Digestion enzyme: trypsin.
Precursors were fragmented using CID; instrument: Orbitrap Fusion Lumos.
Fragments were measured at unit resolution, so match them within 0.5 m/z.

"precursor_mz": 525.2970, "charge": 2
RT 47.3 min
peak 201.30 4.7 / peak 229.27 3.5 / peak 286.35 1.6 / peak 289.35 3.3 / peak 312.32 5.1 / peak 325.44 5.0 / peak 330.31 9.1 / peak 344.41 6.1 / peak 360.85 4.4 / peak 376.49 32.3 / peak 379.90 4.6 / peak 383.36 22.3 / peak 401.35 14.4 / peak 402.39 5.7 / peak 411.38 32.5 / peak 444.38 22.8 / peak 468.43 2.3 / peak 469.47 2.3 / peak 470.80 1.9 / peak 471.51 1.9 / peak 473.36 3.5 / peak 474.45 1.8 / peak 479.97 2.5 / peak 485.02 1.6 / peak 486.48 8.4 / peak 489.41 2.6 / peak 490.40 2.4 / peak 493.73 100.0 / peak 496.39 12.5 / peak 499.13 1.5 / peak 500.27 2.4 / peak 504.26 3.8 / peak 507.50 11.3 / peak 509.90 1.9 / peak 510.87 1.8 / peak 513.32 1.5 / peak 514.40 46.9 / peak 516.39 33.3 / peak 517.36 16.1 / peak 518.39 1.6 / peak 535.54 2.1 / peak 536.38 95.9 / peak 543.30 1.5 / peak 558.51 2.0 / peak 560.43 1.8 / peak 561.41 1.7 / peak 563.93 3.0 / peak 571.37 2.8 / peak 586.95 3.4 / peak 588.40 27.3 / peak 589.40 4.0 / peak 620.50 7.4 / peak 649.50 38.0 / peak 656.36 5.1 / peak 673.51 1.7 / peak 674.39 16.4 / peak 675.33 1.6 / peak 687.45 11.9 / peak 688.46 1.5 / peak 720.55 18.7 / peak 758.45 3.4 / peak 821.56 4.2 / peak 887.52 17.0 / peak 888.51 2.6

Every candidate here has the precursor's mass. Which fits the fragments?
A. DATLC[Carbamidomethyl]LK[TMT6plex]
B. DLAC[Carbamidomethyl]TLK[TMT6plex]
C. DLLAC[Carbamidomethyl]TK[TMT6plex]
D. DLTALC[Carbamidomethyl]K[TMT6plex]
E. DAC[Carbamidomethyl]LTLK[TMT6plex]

It's D: DLTALC[Carbamidomethyl]K[TMT6plex]. Tally of matched b and y ions: 6 for A, 7 for B, 5 for C, 12 for D and 4 for E.

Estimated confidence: 95%
Identified fragments:
a2 201.30
b2 229.27
b3-H2O 312.32
b3 330.31
y4^2 360.85
y1 376.49
b4-H2O 383.36
b4 401.35
y5^2 411.38
b5-H2O 496.39
b5 514.40
precursor-H2O^2 516.39
y2 536.38
y3 649.50
b6-H2O 656.36
b6 674.39
b6 M+1 675.33
y4 720.55
y5 821.56